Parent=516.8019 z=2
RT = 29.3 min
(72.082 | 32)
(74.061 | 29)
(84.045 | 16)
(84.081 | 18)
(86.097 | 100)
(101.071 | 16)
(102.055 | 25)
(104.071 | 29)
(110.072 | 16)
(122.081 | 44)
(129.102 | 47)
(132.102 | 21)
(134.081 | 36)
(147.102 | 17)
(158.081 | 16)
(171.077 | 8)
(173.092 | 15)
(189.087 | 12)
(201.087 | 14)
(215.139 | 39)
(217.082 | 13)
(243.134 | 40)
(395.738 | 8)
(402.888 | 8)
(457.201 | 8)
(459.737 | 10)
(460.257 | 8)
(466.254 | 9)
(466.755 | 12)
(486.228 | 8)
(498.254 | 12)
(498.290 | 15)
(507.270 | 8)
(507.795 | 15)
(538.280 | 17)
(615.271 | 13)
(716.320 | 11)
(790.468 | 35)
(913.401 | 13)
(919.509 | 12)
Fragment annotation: y7 (790.468), y7++ (395.738), y8 +E (919.509), y8++ (460.257), b2 +IE (243.134), a2 (215.139), parent-H2O++ (507.795), Imm-V (72.082), Imm-T (74.061), Imm-E-H2O (84.045), Imm-K-NH3 (84.081), Imm-L/I (86.097), Imm-E (102.055)
Plausible peptides: {"IETSEVKKV": "highly likely"}
Theoretical neutral mass: 1031.5863 Da | Matched intensity: 46% | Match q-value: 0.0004 | Residues whose order the peaks leave open: T3-V9

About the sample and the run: Sample source (organism): Homo sapiens. Experimental condition: strain: HMy2.C1R transfected with HLA-B*40:02; material: B lymphoblastoid cells; extract: HLA class I-bound peptides (W6/32 immunoaffinity, acid elution). The peptides were measured without protease digestion. Which instrument and fragmentation? Q Exactive and HCD.